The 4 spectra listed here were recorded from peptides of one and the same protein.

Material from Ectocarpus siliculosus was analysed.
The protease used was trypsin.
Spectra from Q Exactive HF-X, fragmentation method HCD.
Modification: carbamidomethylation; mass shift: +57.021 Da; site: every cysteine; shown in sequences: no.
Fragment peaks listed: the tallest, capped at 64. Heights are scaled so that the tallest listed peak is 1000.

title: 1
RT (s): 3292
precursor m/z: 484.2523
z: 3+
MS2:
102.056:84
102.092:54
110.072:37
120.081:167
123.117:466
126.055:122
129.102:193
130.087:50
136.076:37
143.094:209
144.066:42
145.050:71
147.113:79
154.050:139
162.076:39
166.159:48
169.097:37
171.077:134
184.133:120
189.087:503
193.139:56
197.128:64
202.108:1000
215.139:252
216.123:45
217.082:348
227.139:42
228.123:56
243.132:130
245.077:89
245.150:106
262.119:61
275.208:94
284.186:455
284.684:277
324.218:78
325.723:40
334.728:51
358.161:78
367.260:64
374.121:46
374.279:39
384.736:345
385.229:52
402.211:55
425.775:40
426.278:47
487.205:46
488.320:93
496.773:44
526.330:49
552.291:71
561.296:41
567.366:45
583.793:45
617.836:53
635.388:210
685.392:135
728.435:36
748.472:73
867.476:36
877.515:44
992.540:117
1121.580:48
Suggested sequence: SELEDEIFNVKK, 99%
Assigned peaks: y1 +K = 147.113, y2 +K = 275.208, y3 +V = 374.279, y4 +N = 488.320, y5 +F = 635.388, y6 +I = 748.472, y7 +E = 877.515, y8 +D = 992.540, y8^2 = 496.773, y9 +E = 1121.580, y9^2 = 561.296, y10^2 +L = 617.836, b2 +SE = 217.082, y1-H2O = 129.102, y1-NH3 = 130.087, y9-H2O^2 = 552.291, a2 = 189.087, int. LED = 358.161, int. EDE = 374.121, int. ELED = 487.205, imm E = 102.056, imm F = 120.081

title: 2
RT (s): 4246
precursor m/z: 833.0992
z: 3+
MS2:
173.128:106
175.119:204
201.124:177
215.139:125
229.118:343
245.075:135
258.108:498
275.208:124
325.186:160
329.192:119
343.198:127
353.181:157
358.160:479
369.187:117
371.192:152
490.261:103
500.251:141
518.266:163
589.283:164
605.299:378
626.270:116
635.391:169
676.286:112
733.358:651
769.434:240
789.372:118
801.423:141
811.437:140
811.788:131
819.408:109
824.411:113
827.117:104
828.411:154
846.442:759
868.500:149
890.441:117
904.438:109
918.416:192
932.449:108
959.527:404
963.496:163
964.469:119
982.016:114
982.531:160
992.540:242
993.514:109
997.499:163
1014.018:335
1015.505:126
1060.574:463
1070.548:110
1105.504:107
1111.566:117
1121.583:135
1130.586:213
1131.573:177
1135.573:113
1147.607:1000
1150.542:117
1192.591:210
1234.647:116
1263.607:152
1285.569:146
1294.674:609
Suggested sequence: IDEITM[+15.9949]LSKSELEDEIFNVKK, 99%
Assigned peaks: y2 +KK = 275.208, y5 +FNV = 635.391, y8 +DEI = 992.540, y9 +E = 1121.583, y16^2 = 963.496, y17^2 +T = 1014.018, y20^2 +DEI = 1192.591, b2 +ID = 229.118, b3 +E = 358.160, b11 = 1263.607, y17-CH4SO^2 = 982.016, a2 = 201.124

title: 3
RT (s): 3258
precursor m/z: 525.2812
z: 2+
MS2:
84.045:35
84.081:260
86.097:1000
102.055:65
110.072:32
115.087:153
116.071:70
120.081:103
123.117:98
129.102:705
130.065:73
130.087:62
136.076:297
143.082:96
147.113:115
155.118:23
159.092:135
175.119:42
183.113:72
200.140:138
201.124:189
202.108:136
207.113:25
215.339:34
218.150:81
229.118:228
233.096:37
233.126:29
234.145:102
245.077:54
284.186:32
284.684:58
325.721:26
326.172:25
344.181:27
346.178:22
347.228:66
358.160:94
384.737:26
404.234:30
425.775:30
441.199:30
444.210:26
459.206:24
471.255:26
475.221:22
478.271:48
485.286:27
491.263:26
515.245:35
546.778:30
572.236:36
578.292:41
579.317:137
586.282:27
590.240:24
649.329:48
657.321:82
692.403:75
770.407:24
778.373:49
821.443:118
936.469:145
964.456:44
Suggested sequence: IDEITMLSK, 99%
Assigned peaks: y1 +K = 147.113, y2 +S = 234.145, y3 +L = 347.228, y4 +M = 478.271, y5 +T = 579.317, y6 +I = 692.403, y7 +E = 821.443, y8 +D = 936.469, b2 +ID = 229.118, b3 +E = 358.160, y1-H2O = 129.102, y1-NH3 = 130.087, a2 = 201.124, int. EIT-H2O = 326.172, int. EIT = 344.181, int. ITM = 346.178, int. DEIT = 459.206, int. EITM = 475.221, imm E-H2O = 84.045, imm K-NH3 = 84.081, imm L/I = 86.097, imm E = 102.055
Probably co-isolated: AAAKEADLYAKWEASSWAK (4+, m/z 524.77): b2 = 143.082, y2 = 218.150, b5 = 471.255, y4 = 491.263, y5 = 578.292, y6 = 649.329, b7 = 657.321, b8 = 770.407, y7 = 778.373, y8 = 964.456

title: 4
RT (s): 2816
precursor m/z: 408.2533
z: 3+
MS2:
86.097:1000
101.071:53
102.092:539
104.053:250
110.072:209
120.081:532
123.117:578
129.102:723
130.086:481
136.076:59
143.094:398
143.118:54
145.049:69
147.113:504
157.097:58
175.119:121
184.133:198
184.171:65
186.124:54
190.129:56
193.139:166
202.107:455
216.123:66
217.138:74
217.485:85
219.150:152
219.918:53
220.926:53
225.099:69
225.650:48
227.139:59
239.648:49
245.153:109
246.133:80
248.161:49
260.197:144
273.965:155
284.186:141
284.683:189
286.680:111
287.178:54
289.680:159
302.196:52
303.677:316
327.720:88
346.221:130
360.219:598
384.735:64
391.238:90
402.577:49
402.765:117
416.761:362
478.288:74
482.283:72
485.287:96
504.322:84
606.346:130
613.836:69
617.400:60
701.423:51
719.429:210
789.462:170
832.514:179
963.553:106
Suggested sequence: HRLAQLLMIK, 99%
Assigned peaks: y1 +K = 147.113, y2 +I = 260.197, y3 +M = 391.238, y4 +L = 504.322, y5 +L = 617.400, b4 = 478.288, b4^2 = 239.648, b5 +Q = 606.346, b5^2 = 303.677, b6 +L = 719.429, b6^2 = 360.219, b7 +L = 832.514, b7^2 = 416.761, b8 +M = 963.553, b8^2 = 482.283, y1-H2O = 129.102, y1-NH3 = 130.086, b6-H2O = 701.423, prec-NH3^3 = 402.577, imm L/I = 86.097, imm Q = 101.071, imm M = 104.053, imm H = 110.072

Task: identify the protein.
Large ribosomal subunit protein uL29c (rpl29, D1J744).

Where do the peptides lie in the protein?
IDEITMLSK (6-14), IDEITMLSKSELEDEIFNVKK (6-26), SELEDEIFNVKK (15-26), HRLAQLLMIK (51-60).

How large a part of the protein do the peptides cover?
31 of 64 residues, which is 48%.